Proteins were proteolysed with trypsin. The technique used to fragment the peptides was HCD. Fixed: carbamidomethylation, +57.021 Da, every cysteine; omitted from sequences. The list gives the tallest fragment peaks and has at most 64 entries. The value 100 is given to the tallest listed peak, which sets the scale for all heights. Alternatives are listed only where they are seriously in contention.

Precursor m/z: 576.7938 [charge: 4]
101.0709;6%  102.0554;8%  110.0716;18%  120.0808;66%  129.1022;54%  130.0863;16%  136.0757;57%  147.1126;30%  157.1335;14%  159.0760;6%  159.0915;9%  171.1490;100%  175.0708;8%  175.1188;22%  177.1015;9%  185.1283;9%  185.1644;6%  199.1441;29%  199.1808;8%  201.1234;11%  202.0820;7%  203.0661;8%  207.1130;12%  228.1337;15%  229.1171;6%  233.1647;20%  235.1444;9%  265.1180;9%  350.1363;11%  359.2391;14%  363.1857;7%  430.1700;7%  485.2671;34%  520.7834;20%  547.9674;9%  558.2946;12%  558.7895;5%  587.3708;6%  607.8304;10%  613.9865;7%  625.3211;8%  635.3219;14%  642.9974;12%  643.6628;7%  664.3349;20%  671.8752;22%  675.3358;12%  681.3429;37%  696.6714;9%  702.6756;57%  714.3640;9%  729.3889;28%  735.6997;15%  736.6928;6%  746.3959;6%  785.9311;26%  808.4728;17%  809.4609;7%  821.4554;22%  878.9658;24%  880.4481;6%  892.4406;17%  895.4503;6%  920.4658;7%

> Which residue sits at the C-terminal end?
Arginine [R].

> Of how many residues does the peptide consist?
20 residues in total.

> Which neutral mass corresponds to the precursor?
Taking the proton mass 1.00728 off the m/z and then multiplying by 4 gives 2303.146 Da.

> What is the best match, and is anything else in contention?
VVDSM(+15.99)DALDKVVQEREDALR
Match probability: 99%
Other possibilities: none

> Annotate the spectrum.
| m/z | ion |
|---|---|
| 101.0709 | immonium Q |
| 102.0554 | immonium E |
| 171.1490 | a2 |
| 175.1188 | y1 |
| 199.1441 | b2 |
| 359.2391 | y3 |
| 547.9674 | y14+++ |
| 558.2946 | y9++ |
| 607.8304 | y10++ |
| 635.3219 | y16+++ |
| 664.3349 | y17+++ |
| 671.8752 | y11++ |
| 702.6756 | y18+++ |
| 729.3889 | y12++ |
| 735.6997 | y19+++ |
| 785.9311 | y13++ |
| 821.4554 | y14++ |
| 878.9658 | y15++ |

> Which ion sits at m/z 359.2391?
The m/z 359.2391 peak is y3, meaning the last 3 residues (ALR), charge 1+.

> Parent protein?
Large ribosomal subunit protein uL29m (MRPL47, Q9HD33), residues 135 to 154.